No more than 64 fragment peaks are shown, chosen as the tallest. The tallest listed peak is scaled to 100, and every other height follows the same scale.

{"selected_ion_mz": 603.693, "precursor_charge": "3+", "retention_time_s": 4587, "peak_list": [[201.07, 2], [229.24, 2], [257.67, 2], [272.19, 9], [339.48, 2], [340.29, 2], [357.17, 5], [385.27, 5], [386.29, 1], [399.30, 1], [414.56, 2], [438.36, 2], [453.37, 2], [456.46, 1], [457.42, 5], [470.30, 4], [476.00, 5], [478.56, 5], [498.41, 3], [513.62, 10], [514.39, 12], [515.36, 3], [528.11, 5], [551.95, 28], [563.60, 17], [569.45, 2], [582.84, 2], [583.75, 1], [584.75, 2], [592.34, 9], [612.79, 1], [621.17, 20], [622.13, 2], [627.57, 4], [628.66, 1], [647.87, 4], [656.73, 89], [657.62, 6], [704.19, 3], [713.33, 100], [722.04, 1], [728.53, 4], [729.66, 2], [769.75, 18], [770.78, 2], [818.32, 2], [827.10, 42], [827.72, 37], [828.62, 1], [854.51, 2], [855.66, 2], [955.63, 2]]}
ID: GVDILADAVKVTLGPKGR
Confidence in the match: 0.99
Runners-up: none in contention
Modifications: none
Molecular formula: C80H141N23O24
Bonds covered: 13 of 17
Order taken from the database: G1-V2, P15-R18
Identified fragments: 457.42 = y4 | 229.24 = y4²⁺ | 514.39 = y5 | 627.57 = y6 | 728.53 = y7 | 827.72 = y8 | 478.56 = y9²⁺ | 528.11 = y10²⁺ | 563.60 = y11²⁺ | 621.17 = y12²⁺ | 656.73 = y13²⁺ | 438.36 = y13³⁺ | 713.33 = y14²⁺ | 769.75 = y15²⁺ | 513.62 = y15³⁺ | 827.10 = y16²⁺ | 551.95 = y16³⁺ | 272.19 = b3 | 385.27 = b4 | 498.41 = b5 | 854.51 = b9 | 592.34 = b12²⁺ | 704.19 = y14-H2O²⁺ | 386.29 = b4 13C | 515.36 = y5 13C | 628.66 = y6 13C | 729.66 = y7 13C | 828.62 = y8 13C

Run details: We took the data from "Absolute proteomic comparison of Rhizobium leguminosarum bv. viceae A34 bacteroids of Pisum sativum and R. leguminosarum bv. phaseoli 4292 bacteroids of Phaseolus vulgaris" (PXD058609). Sample details: material: root nodule bacteroids. The peptides come from proteins digested with trypsin. Fragmentation by CID; spectra measured on LTQ Orbitrap. Fragment masses are of low resolution, good to about 0.5 m/z.